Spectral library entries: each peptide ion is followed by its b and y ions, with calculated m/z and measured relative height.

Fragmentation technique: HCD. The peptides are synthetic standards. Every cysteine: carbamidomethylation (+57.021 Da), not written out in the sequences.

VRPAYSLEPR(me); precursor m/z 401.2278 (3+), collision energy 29
mz:143.597 int:30 = y2²⁺
mz:189.135 int:190 = y1
mz:256.177 int:90 = b2
mz:264.661 int:10 = y4²⁺
mz:286.187 int:1000 = y2
mz:294.169 int:10 = b5²⁺
mz:337.685 int:50 = b6²⁺
mz:353.230 int:10 = b3
mz:415.230 int:310 = y3
mz:424.267 int:390 = b4
mz:528.314 int:220 = y4
mz:587.330 int:240 = b5
mz:615.346 int:230 = y5
mz:674.362 int:250 = b6
mz:778.409 int:10 = y6
mz:787.446 int:60 = b7

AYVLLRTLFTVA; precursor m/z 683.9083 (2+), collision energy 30
mz:189.123 int:610 = y2
mz:235.108 int:1000 = b2
mz:290.171 int:150 = y3
mz:334.176 int:610 = b3
mz:447.260 int:100 = b4
mz:716.445 int:200 = b6
mz:807.472 int:200 = y7
mz:817.493 int:230 = b7
mz:920.556 int:320 = y8
mz:930.577 int:770 = b8
mz:1033.641 int:480 = y9
mz:1077.646 int:740 = b9
mz:1132.709 int:350 = y10
mz:1178.693 int:910 = b10

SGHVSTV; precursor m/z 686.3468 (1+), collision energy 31
mz:219.134 int:10 = y2
mz:282.120 int:1000 = b3
mz:381.188 int:410 = b4
mz:468.220 int:140 = b5
mz:542.293 int:50 = y5
mz:569.268 int:40 = b6

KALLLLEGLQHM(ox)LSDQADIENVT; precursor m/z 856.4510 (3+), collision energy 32
mz:110.071 int:40 = immonium H
mz:120.066 int:70 = y1
mz:200.139 int:50 = b2
mz:219.134 int:190 = y2
mz:313.223 int:140 = b3
mz:333.177 int:40 = y3
mz:391.263 int:10 = b7²⁺
mz:419.773 int:10 = b8²⁺
mz:426.307 int:240 = b4
mz:462.219 int:20 = y4
mz:539.392 int:260 = b5
mz:608.874 int:80 = b11²⁺
mz:652.476 int:180 = b6
mz:682.392 int:170 = b12²⁺
mz:738.934 int:260 = b13²⁺
mz:781.518 int:150 = b7
mz:782.450 int:160 = b14²⁺
mz:838.540 int:70 = b8
mz:839.963 int:250 = b15²⁺
mz:903.993 int:250 = b16²⁺
mz:939.511 int:190 = b17²⁺
mz:951.624 int:60 = b9
mz:997.025 int:1000 = b18²⁺
mz:1053.567 int:140 = b19²⁺
mz:1079.682 int:60 = b10
mz:1118.088 int:100 = b20²⁺
mz:1175.110 int:70 = b21²⁺
mz:1216.741 int:20 = b11

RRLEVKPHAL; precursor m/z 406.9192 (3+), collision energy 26
mz:132.102 int:129 = y1
mz:203.139 int:322 = y2
mz:278.172 int:97 = b4²⁺
mz:391.753 int:129 = b6²⁺
mz:437.251 int:65 = y4
mz:440.280 int:32 = b7²⁺
mz:508.809 int:1000 = b8²⁺
mz:544.328 int:65 = b9²⁺

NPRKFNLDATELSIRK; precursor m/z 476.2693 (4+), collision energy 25
mz:252.169 int:182 = y4²⁺
mz:308.711 int:455 = y5²⁺
mz:416.298 int:182 = y3
mz:503.330 int:1000 = y4
mz:516.788 int:182 = y9²⁺
mz:528.783 int:182 = b9²⁺
mz:573.330 int:182 = y10²⁺
mz:579.307 int:273 = b10²⁺
mz:616.414 int:273 = y5
mz:643.828 int:727 = b11²⁺

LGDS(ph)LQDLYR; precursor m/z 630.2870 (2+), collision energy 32
mz:171.113 int:210 = b2
mz:175.119 int:280 = y1
mz:286.140 int:110 = b3
mz:338.182 int:280 = y2
mz:451.266 int:380 = y3
mz:566.293 int:650 = y4
mz:694.352 int:1000 = y5
mz:807.436 int:250 = y6
mz:974.434 int:50 = y7
mz:1146.483 int:250 = y9